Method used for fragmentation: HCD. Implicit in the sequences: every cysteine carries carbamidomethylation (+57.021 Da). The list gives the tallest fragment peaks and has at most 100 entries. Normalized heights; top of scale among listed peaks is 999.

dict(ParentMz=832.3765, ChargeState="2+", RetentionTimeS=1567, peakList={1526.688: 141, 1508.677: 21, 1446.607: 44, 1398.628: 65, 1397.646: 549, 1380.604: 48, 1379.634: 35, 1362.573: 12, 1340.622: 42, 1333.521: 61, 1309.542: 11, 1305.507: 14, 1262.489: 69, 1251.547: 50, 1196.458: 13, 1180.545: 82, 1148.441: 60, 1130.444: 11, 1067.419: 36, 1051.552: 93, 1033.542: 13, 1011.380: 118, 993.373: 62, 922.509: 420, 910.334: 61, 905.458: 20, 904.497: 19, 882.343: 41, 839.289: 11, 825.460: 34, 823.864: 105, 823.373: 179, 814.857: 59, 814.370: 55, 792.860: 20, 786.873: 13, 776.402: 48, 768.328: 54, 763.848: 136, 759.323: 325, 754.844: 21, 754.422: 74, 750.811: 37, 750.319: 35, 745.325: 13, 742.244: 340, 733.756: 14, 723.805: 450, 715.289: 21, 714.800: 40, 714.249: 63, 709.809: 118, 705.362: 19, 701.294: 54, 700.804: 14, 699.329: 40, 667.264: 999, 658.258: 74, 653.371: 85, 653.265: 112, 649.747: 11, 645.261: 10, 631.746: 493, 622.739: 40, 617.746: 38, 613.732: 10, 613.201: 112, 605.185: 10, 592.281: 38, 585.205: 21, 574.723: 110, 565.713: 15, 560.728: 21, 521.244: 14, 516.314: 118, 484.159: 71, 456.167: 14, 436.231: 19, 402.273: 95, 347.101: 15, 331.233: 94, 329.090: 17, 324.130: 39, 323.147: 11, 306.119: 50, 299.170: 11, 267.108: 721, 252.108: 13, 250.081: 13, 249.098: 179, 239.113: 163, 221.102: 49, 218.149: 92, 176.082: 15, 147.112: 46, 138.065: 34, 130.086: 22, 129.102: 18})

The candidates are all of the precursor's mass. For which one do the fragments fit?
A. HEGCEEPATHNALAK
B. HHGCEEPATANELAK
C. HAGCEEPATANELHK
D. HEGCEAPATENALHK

A
The counts of b and y ions that match are 32 for A, 10 for B, 6 for C and 14 for D.

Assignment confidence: near certain
Ion assignments:
147.112,y1
218.149,y2
331.233,y3
402.273,y4
516.314,y5
653.371,y6
754.422,y7
825.460,y8
922.509,y9
1051.552,y10
1340.622,y12
1397.646,y13
699.329,y13++
1526.688,y14
763.848,y14++
267.108,b2
324.130,b3
484.159,b4
613.201,b5
742.244,b6
839.289,b7
910.334,b8
1011.380,b9
1148.441,b10
574.723,b10++
1262.489,b11
631.746,b11++
1333.521,b12
667.264,b12++
1446.607,b13
723.805,b13++
759.323,b14++
129.102,y1-H2O
130.086,y1-NH3
904.497,y9-H2O
1033.542,y10-H2O
1379.634,y13-H2O
1508.677,y14-H2O
754.844,y14-H2O++
249.098,b2-H2O
306.119,b3-H2O
993.373,b9-H2O
565.713,b10-H2O++
622.739,b11-H2O++
658.258,b12-H2O++
714.800,b13-H2O++
715.289,b13-NH3++
750.319,b14-H2O++
750.811,b14-NH3++
239.113,a2
456.167,a4
585.205,a5
714.249,a6
882.343,a8
823.373,p-H2O++
823.864,p-NH3++
252.108,int HN
299.170,int NAL
323.147,int HNA
329.090,int EGC-H2O
347.101,int EGC
436.231,int HNAL
521.244,int PATHN
592.281,int PATHNA